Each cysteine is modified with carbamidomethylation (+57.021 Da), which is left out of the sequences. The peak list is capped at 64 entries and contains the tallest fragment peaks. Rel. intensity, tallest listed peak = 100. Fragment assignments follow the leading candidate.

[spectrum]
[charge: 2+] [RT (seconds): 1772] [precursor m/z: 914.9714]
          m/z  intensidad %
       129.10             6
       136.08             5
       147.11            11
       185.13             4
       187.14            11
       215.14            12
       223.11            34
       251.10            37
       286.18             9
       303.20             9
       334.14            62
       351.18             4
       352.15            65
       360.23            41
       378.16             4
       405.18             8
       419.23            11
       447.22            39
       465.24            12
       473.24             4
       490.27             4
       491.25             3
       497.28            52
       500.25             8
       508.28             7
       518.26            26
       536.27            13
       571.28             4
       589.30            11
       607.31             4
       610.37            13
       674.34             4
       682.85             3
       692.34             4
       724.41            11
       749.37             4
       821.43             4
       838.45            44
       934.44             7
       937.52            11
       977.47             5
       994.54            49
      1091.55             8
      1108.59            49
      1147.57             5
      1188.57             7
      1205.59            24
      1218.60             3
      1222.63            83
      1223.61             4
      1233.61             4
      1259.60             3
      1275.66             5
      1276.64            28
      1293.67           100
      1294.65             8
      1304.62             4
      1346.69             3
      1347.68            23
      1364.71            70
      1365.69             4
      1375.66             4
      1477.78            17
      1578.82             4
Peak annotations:
147.11: y1+
303.20: y3+
360.23: y4+
497.28: y5+
610.37: y6+
724.41: y7+
838.45: y8+
937.52: y9+
994.54: y10+
1108.59: y11+
1222.63: y12+
1293.67: y13+
1364.71: y14+
682.85: y14++
1477.78: y15+
1578.82: y16+
251.10: b2+
352.15: b3+
465.24: b4+
536.27: b5+
607.31: b6+
129.10: y1-H2O+
286.18: y3-NH3+
821.43: y8-NH3+
1091.55: y11-NH3+
1205.59: y12-NH3+
1276.64: y13-NH3+
1347.68: y14-NH3+
674.34: y14-NH3++
334.14: b3-H2O+
447.22: b4-H2O+
518.26: b5-H2O+
589.30: b6-H2O+
223.11: a2+
508.28: a5+
185.13: int(LA)
187.14: int(TL-CO)
215.14: int(TL)
351.18: int(HGGV)
136.08: Y immonium
Likeliest peptide: SYTLAANNGVNNLHGGVK - firm
Molecular formula: C78H125N25O26 | Matched intensity: 89% | Bonds covered: 15 of 17 | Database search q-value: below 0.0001 | Protein match: Aldose 1-epimerase (SMACR_06055, A0A8S8ZMC0) | Observed mass: 1827.928 Da

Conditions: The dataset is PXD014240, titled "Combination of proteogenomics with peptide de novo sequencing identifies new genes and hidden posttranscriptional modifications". Sampled organism(s): Sordaria macrospora. Recorded for this sample: strain: R19027 (wild type); genotype: wild type; genome: PRJNA391581; material: mycelium; time: 7 days; medium: BMM liquid medium; method: trypsin digestion, pH 8. Proteolysis was carried out with trypsin.